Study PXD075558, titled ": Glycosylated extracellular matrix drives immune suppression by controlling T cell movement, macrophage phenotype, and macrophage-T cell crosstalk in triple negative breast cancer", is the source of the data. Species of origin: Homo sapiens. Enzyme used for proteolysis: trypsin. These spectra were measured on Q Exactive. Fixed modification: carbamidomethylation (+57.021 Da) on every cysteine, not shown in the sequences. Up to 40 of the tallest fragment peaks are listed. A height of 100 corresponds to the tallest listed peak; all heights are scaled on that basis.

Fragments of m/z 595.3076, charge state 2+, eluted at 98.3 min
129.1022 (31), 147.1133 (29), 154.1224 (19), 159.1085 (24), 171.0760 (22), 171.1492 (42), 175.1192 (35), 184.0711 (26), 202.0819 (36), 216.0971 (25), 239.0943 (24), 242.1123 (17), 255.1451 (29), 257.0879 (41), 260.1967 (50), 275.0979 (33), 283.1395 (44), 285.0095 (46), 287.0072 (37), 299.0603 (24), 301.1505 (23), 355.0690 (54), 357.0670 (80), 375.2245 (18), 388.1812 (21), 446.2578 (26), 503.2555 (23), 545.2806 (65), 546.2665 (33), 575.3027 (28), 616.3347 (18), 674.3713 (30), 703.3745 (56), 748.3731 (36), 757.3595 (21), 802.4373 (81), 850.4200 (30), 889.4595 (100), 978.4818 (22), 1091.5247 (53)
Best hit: [Carbamyl]-ASVSQVEADLK
Chance of being right: 85%
Modified residues: carbamylation on the N-terminus | Calculated mass: 1188.5986 Da | Mass error: +1.7 ppm | Share of listed intensity explained: 37% | Bond coverage: 9 of 10 | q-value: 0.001 | Species: Homo sapiens | Precursor neutral mass: 1188.601 Da | Stretches of unproven order: A1-S2
Fragment assignments: y1-H2O = 129.1022, y1 = 147.1133, b2-H2O = 184.0711, b2 = 202.0819, y2 = 260.1967, b3-H2O = 283.1395, b3 = 301.1505, y3 = 375.2245, b4 = 388.1812, y4 = 446.2578, y5 = 575.3027, y6 = 674.3713, y7 = 802.4373, y8 = 889.4595